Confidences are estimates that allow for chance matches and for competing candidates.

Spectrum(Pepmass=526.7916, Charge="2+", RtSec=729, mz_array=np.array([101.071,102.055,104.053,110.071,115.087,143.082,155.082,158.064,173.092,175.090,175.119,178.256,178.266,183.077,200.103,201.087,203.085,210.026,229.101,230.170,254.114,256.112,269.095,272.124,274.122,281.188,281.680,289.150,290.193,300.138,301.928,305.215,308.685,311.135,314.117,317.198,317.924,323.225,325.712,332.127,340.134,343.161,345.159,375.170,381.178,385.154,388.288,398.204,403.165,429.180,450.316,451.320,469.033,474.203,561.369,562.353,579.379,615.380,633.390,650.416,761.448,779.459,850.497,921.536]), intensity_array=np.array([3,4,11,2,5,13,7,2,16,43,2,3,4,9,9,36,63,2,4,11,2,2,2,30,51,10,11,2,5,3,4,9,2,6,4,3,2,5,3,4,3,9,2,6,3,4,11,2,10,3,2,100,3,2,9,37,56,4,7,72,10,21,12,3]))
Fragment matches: imm. Q 101.071, imm. E 102.055, imm. M 104.053, int AA-CO 115.087, int AA 143.082, int AE-CO 173.092, a2 175.090, int AE-H2O 183.077, int AQ 200.103, int AE 201.087, b2 203.085, int AAE-H2O 254.114, b3-H2O 256.112, int AAE 272.124, b3 274.122, whole tag 305.215, int AAEA 343.161, a4 375.170, b4-H2O 385.154, b4 403.165, y1 451.320, b5 474.203, y2-H2O 561.369, y2-NH3 562.353, y2 579.379, y3-NH3 633.390, y3 650.416, y4-H2O 761.448, y4 779.459, y5 850.497, y6 921.536
Peptide call: MAAEAQK[+304.2071] (99%)
Theoretical neutral mass: 1051.5657 Da; Precursor error: +2.8 ppm; Matched intensity: 83%; Bonds covered: 6 of 6; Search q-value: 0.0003; Organism: Mus musculus; Measured neutral mass: 1051.569 Da; Stretches of unproven order: none

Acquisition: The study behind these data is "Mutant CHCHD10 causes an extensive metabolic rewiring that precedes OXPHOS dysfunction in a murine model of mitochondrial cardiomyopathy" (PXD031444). Organism(s): Mus musculus. Conditions of this sample: material: heart. Protein digestion was performed with trypsin. Which instrument and fragmentation? Orbitrap Fusion Lumos and HCD.